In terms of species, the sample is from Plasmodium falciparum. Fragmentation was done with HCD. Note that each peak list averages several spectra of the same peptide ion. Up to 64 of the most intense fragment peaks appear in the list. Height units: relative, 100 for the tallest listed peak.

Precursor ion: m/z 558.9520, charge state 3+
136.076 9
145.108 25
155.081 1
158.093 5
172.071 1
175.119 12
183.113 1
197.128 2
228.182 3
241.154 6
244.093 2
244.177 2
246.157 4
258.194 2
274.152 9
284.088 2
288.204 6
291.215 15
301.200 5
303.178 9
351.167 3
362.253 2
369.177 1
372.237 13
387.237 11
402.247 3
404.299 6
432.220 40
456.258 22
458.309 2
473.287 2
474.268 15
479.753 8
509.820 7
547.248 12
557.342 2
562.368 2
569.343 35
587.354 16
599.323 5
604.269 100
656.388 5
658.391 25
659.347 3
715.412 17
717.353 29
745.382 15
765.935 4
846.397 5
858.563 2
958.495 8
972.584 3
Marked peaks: 175.12: y1+ | 246.16: y2+ | 303.18: y3+ | 432.22: y4+ | 547.25: y5+ | 604.27: y6+ | 717.35: y7+ | 846.40: y8+ | 274.15: b1+ | 387.24: b2+ | 474.27: b3+ | 587.35: b4+ | 658.39: b5+ | 715.41: b6+ | 958.50: b8+ | 158.09: y1-NH3+ | 456.26: b3-H2O+ | 569.34: b4-H2O+ | 172.07: internal-GN | 244.09: internal-NE | 145.11: whole tag
Possible identities:
  [iTRAQ4plex]-ELSLAGNELGDEGAR [near certain, 99%]
Intensity explained: 74%